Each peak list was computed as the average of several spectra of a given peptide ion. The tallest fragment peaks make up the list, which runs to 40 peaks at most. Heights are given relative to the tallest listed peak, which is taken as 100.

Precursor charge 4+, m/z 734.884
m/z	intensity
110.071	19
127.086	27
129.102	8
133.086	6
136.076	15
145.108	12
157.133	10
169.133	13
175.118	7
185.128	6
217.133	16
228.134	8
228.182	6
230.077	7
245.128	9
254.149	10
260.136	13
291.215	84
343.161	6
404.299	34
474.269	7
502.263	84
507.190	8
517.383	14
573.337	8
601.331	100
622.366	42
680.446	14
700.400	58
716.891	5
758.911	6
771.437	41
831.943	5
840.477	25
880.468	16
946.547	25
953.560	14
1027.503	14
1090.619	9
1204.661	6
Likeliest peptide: (itraq4)-DIEVVAINDPFM(ox)DLNHLC(cam)YLLK(itraq4)
Assignment confidence: 0.99
PTMs: an iTRAQ 4-plex tag on the N-terminus, oxidation on M12, carbamidomethylation on C18 and an iTRAQ 4-plex tag on K22
Molecular formula: C127[13C]6H210N30[15N]2O38S2
Theoretical neutral mass: 2935.5067 Da
Intensity explained: 77%
Annotation:
110.071 → Imm-H
136.076 → Imm-Y
145.108 → intact tag
157.133 → int. AI-CO
185.128 → int. AI
217.133 → int. PF-CO
228.134 → int. IN
230.077 → int. ND
245.128 → int. PF
260.136 → b1+
291.215 → y1+
343.161 → int. IND
404.299 → y2+
474.269 → a3+
502.263 → b3+
507.190 → int. DPFM(ox)
517.383 → y3+
573.337 → a4+
601.331 → b4+
680.446 → y4+
700.400 → b5+
716.891 → y10++
771.437 → b6+
840.477 → y5+
953.560 → y6+
1090.619 → y7+
1204.661 → y8+

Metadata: This sample is of Plasmodium falciparum origin. Fragmentation was done with HCD.